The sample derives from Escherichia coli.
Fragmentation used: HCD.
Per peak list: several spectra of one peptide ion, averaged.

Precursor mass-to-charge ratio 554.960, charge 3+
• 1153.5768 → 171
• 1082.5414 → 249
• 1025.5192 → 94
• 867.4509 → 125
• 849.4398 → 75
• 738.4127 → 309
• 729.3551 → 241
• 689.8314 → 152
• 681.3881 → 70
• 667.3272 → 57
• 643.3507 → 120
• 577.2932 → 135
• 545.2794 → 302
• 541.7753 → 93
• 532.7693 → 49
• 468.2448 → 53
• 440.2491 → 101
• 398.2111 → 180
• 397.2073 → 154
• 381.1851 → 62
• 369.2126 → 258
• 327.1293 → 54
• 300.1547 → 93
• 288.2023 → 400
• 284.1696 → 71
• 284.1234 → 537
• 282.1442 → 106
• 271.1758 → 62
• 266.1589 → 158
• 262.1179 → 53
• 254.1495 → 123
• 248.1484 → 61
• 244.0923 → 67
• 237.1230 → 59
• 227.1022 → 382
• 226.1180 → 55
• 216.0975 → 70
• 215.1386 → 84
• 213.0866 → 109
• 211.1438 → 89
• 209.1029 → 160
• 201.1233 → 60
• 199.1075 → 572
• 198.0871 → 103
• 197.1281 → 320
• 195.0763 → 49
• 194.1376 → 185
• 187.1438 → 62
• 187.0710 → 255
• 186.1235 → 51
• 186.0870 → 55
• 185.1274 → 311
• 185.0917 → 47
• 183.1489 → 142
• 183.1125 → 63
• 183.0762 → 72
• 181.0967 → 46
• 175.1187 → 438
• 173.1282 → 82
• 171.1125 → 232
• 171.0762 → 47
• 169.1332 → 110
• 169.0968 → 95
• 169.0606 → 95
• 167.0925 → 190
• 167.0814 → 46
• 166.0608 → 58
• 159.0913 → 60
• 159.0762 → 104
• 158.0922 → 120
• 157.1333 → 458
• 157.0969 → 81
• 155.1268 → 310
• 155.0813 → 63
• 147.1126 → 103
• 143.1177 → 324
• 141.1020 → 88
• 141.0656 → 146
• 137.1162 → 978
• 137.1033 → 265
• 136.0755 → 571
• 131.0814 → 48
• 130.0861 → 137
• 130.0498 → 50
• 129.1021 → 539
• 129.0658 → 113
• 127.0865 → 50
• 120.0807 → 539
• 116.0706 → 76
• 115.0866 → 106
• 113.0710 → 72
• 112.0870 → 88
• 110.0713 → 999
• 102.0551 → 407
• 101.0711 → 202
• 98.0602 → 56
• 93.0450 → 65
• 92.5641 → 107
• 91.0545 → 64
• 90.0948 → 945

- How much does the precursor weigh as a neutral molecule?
  First m/z − 1.00728, then × 3: 1661.858 Da.

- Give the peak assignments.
  155.1268 = y1, 284.1696 = y2, 398.2111 = y3, 545.2794 = y4, 681.3881 = y5, 738.4127 = y6, 867.4509 = y7, 1025.5192 = y9, 1082.5414 = y10, 541.7753 = y10(2+), 1153.5768 = y11, 577.2932 = y11(2+), 211.1438 = b2, 397.2073 = b4, 137.1162 = y1-18, 266.1589 = y2-18, 381.1851 = y3-17, 849.4398 = y7-18, 532.7693 = y10-18(2+), 183.1489 = a2, 369.2126 = a4, 102.0551 = immonium E, 120.0807 = immonium F

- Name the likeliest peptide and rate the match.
  IPEGLAGGTEGK(+8.01)FNEK(+8.01) (very strong)

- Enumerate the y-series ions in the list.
  y1, y2, y3, y4, y5, y6, y7, y9, y10 and y11.

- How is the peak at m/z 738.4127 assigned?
  The signal at m/z 738.4127 is annotated y6: the last 6 residues (GKFNEK), charge 1+.